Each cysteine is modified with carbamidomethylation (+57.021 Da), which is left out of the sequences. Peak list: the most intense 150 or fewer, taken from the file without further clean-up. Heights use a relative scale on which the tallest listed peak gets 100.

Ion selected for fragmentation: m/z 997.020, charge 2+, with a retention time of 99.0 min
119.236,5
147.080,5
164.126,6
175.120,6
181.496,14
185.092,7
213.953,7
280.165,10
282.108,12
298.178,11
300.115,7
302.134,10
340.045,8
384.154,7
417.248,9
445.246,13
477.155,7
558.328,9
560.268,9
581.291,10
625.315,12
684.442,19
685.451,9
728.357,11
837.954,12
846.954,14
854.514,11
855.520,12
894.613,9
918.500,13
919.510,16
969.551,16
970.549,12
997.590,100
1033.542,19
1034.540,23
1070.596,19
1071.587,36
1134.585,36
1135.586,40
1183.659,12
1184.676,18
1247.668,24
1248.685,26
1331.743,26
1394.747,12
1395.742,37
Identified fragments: y1 (175.120); y6 (684.442); y8 (918.500); y9 (1033.542); y10 (1134.585); y11 (1247.668); y12 (1394.747); b3 (302.134); y8-CH4SO (854.514); y15-NH3++ (837.954); b6-H2O (581.291); b7-H2O (728.357); internal PSL-H2O (280.165); internal PSL (298.178); internal PSLF (445.246); internal PSLFL (558.328); y6 isotope (685.451); y8-CH4SO isotope (855.520); y9 isotope (1034.540); y10 isotope (1135.586)
Best match: SVDPSLFLTN[+0.9840]SM[+15.9949]PSLLVR (high, 90%)
Chemical formula: C88H145N21O29S
Monoisotopic mass: 1992.0238 Da
Measured neutral mass: 1992.025 Da
Order taken from the database: S1-D3, P4-L6, S11-M12, P13-V17

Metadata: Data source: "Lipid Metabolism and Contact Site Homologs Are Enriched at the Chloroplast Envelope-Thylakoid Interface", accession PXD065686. The material is from Lathyrus oleraceus. Sample conditions: material: chloroplast membrane fraction; extract: sucrose gradient membrane fraction, in-gel tryptic digest. The proteins underwent trypsin digestion. These spectra were measured on Orbitrap Eclipse.